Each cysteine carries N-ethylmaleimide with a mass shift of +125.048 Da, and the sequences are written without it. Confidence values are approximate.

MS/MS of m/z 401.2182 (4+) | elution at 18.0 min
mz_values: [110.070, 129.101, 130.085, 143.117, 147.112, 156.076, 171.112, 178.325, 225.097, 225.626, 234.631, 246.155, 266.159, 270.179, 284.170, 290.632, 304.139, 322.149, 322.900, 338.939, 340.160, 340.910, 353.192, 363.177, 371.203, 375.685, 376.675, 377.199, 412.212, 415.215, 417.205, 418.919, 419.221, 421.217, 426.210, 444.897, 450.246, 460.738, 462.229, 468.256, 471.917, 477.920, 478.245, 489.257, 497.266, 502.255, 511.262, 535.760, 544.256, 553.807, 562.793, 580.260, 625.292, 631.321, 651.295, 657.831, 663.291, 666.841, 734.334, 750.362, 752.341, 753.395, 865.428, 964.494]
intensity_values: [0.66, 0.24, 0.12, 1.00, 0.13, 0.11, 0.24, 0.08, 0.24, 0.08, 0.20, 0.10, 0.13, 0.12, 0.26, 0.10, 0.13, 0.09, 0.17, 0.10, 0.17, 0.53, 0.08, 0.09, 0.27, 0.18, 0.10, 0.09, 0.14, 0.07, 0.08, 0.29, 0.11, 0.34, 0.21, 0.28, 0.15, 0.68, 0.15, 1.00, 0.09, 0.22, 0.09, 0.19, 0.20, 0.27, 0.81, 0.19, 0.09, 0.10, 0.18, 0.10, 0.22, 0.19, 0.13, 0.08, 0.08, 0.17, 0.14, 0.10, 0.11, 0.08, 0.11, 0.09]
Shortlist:
* GLVAHNRGDTLPSHK - 99%
Modifications: none
Elemental formula: C68H112N24O21
Calculated mass: 1600.8434 Da
Explained intensity: 63%
Backbone bonds with an ion: 10 of 14
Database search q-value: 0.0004
Peak identities:
110.070  Imm-H
129.101  y1-H2O
130.085  y1-NH3
143.117  a2
147.112  y1
171.112  b2
225.097  int. SH
225.626  y4-H2O++
234.631  y4++
266.159  y2-H2O
270.179  b3
284.170  y2
304.139  int. PSH-H2O
322.149  int. PSH
353.192  y3-H2O
371.203  y3
421.217  y11+++
444.897  y12+++
450.246  y4-H2O
460.738  b9++
468.256  y4
477.920  y13+++
502.255  b10-H2O++
511.262  b10++
562.793  y10++
631.321  y11++
657.831  y12-H2O++
666.841  y12++

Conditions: The study covers Yarrowia lipolytica and Rhodotorula toruloides. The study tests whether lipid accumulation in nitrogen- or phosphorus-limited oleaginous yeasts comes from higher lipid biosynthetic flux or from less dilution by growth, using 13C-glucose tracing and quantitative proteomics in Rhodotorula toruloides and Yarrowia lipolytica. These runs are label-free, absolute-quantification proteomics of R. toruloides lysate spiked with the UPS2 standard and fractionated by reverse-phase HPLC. Sample details: strain: IFO0880; material: cells; method: label-free data-dependent acquisition, Orbitrap Fusion Lumos. Digestion of the proteins employed trypsin. Peptides were fragmented with HCD.